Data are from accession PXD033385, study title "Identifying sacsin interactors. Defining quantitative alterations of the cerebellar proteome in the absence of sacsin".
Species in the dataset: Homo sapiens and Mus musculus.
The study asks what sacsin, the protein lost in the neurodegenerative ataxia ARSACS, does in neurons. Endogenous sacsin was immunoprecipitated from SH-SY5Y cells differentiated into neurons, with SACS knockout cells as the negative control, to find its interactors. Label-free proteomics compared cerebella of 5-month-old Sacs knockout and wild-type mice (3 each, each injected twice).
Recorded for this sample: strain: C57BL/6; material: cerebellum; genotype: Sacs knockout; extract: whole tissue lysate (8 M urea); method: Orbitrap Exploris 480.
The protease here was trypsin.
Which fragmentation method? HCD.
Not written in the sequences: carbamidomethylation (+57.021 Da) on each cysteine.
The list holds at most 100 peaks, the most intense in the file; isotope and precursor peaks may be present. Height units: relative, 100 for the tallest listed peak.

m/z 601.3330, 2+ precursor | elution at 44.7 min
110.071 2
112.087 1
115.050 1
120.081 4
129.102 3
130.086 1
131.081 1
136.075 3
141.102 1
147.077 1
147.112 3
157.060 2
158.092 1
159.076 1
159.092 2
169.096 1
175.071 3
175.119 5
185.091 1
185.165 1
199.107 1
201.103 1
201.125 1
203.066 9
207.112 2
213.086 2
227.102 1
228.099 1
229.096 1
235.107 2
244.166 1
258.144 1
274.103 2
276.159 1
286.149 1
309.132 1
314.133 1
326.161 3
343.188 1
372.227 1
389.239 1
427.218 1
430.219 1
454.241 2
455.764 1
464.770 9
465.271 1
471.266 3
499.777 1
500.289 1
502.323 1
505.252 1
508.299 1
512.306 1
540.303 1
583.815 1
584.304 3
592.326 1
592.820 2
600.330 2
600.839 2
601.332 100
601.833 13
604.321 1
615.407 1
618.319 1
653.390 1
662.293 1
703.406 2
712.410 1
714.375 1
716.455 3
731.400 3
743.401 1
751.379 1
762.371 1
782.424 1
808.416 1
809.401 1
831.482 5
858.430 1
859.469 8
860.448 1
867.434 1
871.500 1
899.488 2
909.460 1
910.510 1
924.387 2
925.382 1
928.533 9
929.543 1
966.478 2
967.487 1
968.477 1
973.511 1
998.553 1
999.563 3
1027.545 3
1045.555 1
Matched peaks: y1 +R at 175.119, y4 +PAQ at 471.266, y6 +QI at 712.410, y7 +F at 859.469, y8++ +R at 508.299, b2 +WR at 343.188, b4 +FQ at 618.319, b5 +I at 731.400, b7 +PA at 899.488, b8 +Q at 1027.545, y1-NH3 at 158.092, y2-NH3 at 286.149, y4-NH3 at 454.241, y8-NH3 at 998.553, y8-NH3++ at 499.777, b2-NH3 at 326.161, b5-NH3 at 714.375, a5 at 703.406, p-H2O++ at 592.326, p-NH3++ at 592.820, p++ at 601.332, immonium R-NH3 at 112.087, immonium F at 120.081, immonium W at 159.092, p++ isotope at 601.833
Interpretation: WRFQIPAQR
How sure: firm, 99%
Not ruled out: none close
PTMs: none; Elemental formula: C56H84N18O12; Theoretical neutral mass: 1200.6516 Da; Intensity explained: 58%; Cleavages seen: 7 of 8; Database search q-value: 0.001; Observed mass: 1200.651 Da
Another precursor seems to contribute: SDAPDTLLLEK (2+), giving y1 at 147.112, b2 at 203.066, b3 at 274.103, y3 at 389.239, y4 at 502.323, y5 at 615.407, y6 at 716.455, y7 at 831.482, y8 at 928.533